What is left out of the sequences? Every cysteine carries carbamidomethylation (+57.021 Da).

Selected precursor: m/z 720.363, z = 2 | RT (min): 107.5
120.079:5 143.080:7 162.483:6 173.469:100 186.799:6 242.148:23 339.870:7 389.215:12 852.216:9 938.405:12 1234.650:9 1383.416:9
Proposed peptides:
  (carb)-VVFIFDGLDESR, doubtful
Fragment assignments: 120.079 -> F immonium, 143.080 -> b1, 242.148 -> b2, 389.215 -> b3, 938.405 -> y8

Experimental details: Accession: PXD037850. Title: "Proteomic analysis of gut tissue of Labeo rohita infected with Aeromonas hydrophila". The sample was prepared from Labeo rohita. Conditions of this sample: material: intestine tissue; treatment: vehicle (PBS injection); time: 48 hours post infection. Proteins were digested with trypsin. These are HCD spectra acquired on Orbitrap Fusion.